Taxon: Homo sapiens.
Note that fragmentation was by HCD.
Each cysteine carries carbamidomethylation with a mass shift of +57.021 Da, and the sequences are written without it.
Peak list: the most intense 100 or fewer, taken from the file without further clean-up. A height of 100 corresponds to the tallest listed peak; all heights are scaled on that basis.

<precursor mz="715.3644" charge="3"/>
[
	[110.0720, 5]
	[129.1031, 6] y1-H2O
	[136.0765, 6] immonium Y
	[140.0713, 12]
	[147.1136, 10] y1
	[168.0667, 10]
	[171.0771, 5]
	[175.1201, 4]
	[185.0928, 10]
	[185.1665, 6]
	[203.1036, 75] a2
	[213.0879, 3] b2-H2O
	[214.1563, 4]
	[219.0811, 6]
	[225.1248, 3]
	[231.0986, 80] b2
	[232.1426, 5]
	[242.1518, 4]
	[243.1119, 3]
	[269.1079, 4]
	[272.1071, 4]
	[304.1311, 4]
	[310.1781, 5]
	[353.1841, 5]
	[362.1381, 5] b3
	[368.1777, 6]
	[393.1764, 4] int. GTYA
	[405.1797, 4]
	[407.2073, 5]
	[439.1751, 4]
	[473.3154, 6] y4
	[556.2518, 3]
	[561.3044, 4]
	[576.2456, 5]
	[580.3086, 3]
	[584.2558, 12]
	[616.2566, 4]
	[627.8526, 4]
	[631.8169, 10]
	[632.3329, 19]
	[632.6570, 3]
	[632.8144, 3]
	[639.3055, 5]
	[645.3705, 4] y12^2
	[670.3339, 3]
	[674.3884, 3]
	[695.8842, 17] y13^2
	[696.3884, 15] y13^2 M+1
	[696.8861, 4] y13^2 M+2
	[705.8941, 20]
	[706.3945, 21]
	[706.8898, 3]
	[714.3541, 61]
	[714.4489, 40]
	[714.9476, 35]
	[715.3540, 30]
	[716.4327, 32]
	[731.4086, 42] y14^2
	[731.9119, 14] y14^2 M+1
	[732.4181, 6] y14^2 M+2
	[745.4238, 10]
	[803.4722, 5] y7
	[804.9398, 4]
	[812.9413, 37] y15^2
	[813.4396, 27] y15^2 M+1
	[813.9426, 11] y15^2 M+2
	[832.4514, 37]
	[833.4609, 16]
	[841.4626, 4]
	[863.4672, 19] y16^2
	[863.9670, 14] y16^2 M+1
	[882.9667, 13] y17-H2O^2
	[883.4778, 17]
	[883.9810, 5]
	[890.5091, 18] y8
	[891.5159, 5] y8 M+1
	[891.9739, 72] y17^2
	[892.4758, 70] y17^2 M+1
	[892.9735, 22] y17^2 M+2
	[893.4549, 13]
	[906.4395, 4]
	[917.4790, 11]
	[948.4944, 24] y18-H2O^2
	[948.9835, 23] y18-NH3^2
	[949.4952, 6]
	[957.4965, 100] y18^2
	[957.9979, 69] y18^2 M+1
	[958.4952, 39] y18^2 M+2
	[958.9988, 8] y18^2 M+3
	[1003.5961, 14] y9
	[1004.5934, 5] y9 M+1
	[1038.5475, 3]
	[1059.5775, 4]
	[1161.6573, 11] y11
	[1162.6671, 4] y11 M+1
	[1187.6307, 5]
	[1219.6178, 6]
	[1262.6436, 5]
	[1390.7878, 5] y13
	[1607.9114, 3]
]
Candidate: TEMGTYATQSALSSSRPTKK
Confidence in the match: secure
Formula: C89H150N26O33S
Error: +6.3 ppm
Matched intensity: 61%
Cleavages seen: 13 of 19
Protein: Coatomer subunit beta (COPB1, P53618)
Location: 516-535
Species: Homo sapiens
Order not fixed by the main ion series: T1-E2, S10-A11, S14-R16, P17-K19